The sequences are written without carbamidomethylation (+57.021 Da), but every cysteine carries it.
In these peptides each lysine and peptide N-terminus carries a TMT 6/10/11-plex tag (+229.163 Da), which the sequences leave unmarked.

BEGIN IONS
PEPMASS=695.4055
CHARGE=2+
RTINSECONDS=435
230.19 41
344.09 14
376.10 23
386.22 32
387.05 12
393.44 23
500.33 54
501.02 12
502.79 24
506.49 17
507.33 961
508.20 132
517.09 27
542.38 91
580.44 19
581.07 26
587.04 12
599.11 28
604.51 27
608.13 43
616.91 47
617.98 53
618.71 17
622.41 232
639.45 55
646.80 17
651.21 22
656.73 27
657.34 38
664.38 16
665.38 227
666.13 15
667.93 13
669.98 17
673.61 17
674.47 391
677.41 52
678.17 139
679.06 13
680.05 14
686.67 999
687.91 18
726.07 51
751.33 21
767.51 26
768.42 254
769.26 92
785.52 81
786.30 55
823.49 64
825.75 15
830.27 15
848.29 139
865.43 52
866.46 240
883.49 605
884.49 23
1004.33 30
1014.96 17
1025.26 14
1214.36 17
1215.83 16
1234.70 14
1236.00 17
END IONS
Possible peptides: {"RRPEDMK": "secure, 99%"}
Modified residues: only the fixed ones
Formula: C53[13C]8H106N16[15N]2O16S
Theoretical neutral mass: 1388.7964 Da
Error: +0.0 ppm
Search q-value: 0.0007
Protein match: Oxygen-dependent coproporphyrinogen-III oxidase, mitochondrial (Cpox, P36552)
Residues: 132-138
Protein's organism: Mus musculus
Stretches of unproven order: M6-K7
Assigned peaks: {"y2": 507.33, "y5": 848.29, "y6++": 502.79, "b1": 386.22, "b2": 542.38, "b3": 639.45, "b4": 768.42, "b5": 883.49, "b5-H2O": 865.43, "b5-NH3": 866.46, "b3-NH3 or y3": 622.41, "prec-H2O++": 686.67, "y2 iso1": 508.20, "b4 iso1": 769.26, "b5 iso1": 884.49}

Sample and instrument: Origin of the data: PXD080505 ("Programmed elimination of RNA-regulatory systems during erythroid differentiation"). Species listed for the study: Homo sapiens and Mus musculus. Experimental condition: material: sorted blood reticulocytes; method: TMT multiplexed, SPS-MS3 with FAIMS; fraction: BPRP fraction 02. Peptides were generated by digestion with trypsin. Peptide fragmentation: CID. MS2 resolution: low (0.5 m/z tolerance).